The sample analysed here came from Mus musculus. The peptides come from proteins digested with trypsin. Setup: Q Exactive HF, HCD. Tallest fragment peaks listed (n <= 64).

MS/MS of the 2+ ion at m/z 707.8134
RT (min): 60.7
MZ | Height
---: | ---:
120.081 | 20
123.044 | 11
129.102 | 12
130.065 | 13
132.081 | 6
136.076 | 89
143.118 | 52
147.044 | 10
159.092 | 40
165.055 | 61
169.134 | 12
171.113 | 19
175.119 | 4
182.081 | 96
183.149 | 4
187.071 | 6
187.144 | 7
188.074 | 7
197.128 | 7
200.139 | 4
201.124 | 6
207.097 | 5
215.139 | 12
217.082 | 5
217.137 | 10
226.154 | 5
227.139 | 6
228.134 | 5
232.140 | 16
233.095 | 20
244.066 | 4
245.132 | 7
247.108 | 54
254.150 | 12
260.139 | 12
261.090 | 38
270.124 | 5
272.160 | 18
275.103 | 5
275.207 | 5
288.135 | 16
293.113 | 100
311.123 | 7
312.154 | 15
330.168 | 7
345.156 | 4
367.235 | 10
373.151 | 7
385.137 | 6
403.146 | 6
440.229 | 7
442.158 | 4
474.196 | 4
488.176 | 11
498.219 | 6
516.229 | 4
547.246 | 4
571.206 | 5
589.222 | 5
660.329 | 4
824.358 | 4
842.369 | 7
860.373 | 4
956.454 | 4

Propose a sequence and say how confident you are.
1. GITWGEDTLMEY (99%)

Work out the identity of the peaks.
136.076  immonium Y
143.118  a(2)
159.092  immonium W
171.113  b(2)
182.081  y(1)
187.071  internal GE
187.144  internal IT-CO
197.128  internal IT-H2O
215.139  internal IT
217.082  internal DT
217.137  internal LM-CO
233.095  internal ME-CO
245.132  internal LM
254.150  b(3)-H2O
260.139  internal TW-CO
261.090  internal ME
270.124  internal TW-H2O
272.160  b(3)
288.135  internal TW
293.113  y(2)-H2O
311.123  y(2)
312.154  internal DTL-H2O
330.168  internal DTL
345.156  internal TWG
373.151  internal WGE
403.146  internal GEDT
440.229  b(4)-H2O
442.158  y(3)
474.196  internal TWGE
488.176  internal WGED
842.369  b(8)-H2O
860.373  b(8)